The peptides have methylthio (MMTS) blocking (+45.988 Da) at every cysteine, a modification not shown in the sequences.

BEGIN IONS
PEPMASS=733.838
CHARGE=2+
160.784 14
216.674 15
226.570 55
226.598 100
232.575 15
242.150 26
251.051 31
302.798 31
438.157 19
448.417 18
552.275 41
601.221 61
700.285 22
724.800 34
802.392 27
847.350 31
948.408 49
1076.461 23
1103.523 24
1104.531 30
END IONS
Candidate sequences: {"TCLPGFPGAPCAIK": 0.60, "something unlisted": 0.40}
Observed mass: 1465.661 Da
Peak annotations: 251.05 -> b2 | 552.28 -> y11^2 | 802.39 -> y8 | 1103.52 -> y11 | 1104.53 -> y11 M+1

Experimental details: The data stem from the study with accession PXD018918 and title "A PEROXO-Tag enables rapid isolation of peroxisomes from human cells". The sample comes from Homo sapiens. The sample: strain: HEK293T; material: whole-cell lysate; extract: none (whole-cell digest); pool: Control-PEROXO and HA-PEROXO cells combined, high pH fractionated. Proteolytic enzyme: trypsin. Instrument: Q Exactive HF-X.